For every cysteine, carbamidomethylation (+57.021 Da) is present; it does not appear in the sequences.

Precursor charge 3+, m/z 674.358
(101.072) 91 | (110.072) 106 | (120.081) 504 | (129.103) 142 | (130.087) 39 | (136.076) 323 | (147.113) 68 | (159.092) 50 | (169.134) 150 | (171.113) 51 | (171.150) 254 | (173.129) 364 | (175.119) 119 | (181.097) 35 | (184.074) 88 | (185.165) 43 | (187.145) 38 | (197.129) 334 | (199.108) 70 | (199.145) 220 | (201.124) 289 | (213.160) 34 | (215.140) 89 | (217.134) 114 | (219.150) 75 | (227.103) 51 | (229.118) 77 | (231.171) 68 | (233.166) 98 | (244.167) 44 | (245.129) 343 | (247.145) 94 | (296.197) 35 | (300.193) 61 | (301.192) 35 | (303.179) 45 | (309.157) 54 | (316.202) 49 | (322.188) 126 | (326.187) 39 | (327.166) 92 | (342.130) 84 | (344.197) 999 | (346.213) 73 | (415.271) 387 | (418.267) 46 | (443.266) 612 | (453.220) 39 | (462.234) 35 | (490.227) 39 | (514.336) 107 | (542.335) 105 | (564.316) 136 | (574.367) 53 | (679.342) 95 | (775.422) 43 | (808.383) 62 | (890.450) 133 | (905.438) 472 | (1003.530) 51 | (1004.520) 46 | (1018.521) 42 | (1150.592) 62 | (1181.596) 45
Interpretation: TVVLTPTQYLPEDLEFR 99%
Calculated mass: 2020.0517 Da | Bonds covered: 10 of 16 | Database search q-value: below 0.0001 | Source protein: Vacuolar protein sorting-associated protein 74 (NCU06091, Q7S481) | Location: 234-250 | Species: Neurospora crassa | Neutral mass: 2020.052 Da | Residues the ladder does not order: T1-V2, L4-Q8, L14-E15
Fragment matches:
(101.072) 91 <Q immonium> | (110.072) 106 <unknown> | (120.081) 504 <F immonium> | (129.103) 142 <unknown> | (130.087) 39 <unknown> | (136.076) 323 <Y immonium> | (147.113) 68 <unknown> | (159.092) 50 <unknown> | (169.134) 150 <unknown> | (171.113) 51 <unknown> | (171.150) 254 <unknown> | (173.129) 364 <a2> | (175.119) 119 <y1> | (181.097) 35 <unknown> | (184.074) 88 <unknown> | (185.165) 43 <unknown> | (187.145) 38 <unknown> | (197.129) 334 <unknown> | (199.108) 70 <unknown> | (199.145) 220 <unknown> | (201.124) 289 <b2> | (213.160) 34 <unknown> | (215.140) 89 <unknown> | (217.134) 114 <unknown> | (219.150) 75 <unknown> | (227.103) 51 <unknown> | (229.118) 77 <unknown> | (231.171) 68 <unknown> | (233.166) 98 <unknown> | (244.167) 44 <unknown> | (245.129) 343 <unknown> | (247.145) 94 <unknown> | (296.197) 35 <unknown> | (300.193) 61 <b3> | (301.192) 35 <unknown> | (303.179) 45 <unknown> | (309.157) 54 <int. PTQ-18> | (316.202) 49 <unknown> | (322.188) 126 <y2> | (326.187) 39 <unknown> | (327.166) 92 <int. PTQ> | (342.130) 84 <int. PED> | (344.197) 999 <unknown> | (346.213) 73 <unknown> | (415.271) 387 <unknown> | (418.267) 46 <unknown> | (443.266) 612 <unknown> | (453.220) 39 <y7(2+)> | (462.234) 35 <unknown> | (490.227) 39 <int. PTQY> | (514.336) 107 <unknown> | (542.335) 105 <unknown> | (564.316) 136 <y4> | (574.367) 53 <unknown> | (679.342) 95 <y5> | (775.422) 43 <unknown> | (808.383) 62 <y6> | (890.450) 133 <unknown> | (905.438) 472 <y7> | (1003.530) 51 <unknown> | (1004.520) 46 <unknown> | (1018.521) 42 <y8> | (1150.592) 62 <unknown> | (1181.596) 45 <y9>

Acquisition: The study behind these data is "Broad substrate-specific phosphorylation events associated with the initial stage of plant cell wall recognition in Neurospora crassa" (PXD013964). The biological material was derived from Neurospora crassa. The proteins underwent trypsin digestion. Spectra from Q Exactive.